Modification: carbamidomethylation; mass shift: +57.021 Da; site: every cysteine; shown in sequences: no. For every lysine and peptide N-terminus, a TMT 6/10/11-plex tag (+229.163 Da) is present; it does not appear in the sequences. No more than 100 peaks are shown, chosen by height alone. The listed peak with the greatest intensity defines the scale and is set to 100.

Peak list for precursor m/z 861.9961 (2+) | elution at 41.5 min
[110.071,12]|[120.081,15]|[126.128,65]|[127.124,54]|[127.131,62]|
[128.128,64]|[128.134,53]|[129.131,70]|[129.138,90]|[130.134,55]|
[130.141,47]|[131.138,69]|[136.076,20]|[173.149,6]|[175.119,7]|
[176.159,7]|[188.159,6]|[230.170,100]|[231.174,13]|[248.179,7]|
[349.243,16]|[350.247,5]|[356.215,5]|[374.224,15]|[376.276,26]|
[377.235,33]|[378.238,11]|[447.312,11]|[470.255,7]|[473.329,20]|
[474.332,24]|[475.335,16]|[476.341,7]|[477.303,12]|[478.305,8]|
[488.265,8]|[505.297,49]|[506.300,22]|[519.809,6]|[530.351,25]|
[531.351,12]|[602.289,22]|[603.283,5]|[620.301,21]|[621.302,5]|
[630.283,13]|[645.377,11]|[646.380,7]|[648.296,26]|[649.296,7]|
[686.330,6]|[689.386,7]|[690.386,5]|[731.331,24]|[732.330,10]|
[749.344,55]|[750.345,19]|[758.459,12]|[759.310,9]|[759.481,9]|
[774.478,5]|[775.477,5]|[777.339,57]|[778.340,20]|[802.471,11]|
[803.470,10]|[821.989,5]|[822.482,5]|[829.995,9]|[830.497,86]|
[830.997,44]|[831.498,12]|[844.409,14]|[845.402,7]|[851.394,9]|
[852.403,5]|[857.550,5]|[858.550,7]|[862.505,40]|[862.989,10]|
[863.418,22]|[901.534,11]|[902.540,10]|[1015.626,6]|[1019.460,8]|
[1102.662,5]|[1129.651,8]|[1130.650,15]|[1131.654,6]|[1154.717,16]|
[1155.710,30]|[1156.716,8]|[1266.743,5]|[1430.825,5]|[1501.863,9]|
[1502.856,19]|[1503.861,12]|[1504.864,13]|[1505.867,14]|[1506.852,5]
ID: FQPSLVLDM[Oxidation]AK, probability 0.99
Mods: oxidation on M9
Chemical formula: C73[13C]8H133N15[15N]2O21S
Protein: Retinol-binding protein 3 (RBP3, P10745)
Residues: 23-33
Taxon: Homo sapiens
Order not shown by the fragments: P3-S4, L7-D8
Peaks accounted for:
  376.276 y1
  447.312 y2
  377.235 b1
  505.297 b2
  689.386 b4
  802.471 b5
  901.534 b6
  1129.651 b8
  530.351 y3-CH4SO
  645.377 y4-CH4SO
  758.459 y5-CH4SO
  488.265 b2-NH3
  349.243 a1
  477.303 a2
  829.995 parent-CH4SO++
  120.081 imm. F
  230.170 cleaved tag
  126.128 tag reporter
  127.124 tag reporter
  127.131 tag reporter
  128.128 tag reporter
  128.134 tag reporter
  129.131 tag reporter
  129.138 tag reporter
  130.134 tag reporter
  130.141 tag reporter
  131.138 tag reporter
  231.174 cleaved tag 13C
  350.247 a1 13C
  378.238 b1 13C
  478.305 a2 13C
  506.300 b2 13C
  531.351 y3-CH4SO 13C
  646.380 y4-CH4SO 13C
  690.386 b4 13C
  803.470 b5 13C
  902.540 b6 13C

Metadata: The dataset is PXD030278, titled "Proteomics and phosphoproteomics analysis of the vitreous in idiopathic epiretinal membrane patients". Sample origin: Homo sapiens. The sample: material: vitreous humor. Digestion of the proteins employed trypsin. Instrument used: Orbitrap Exploris 480. Fragmentation used: HCD.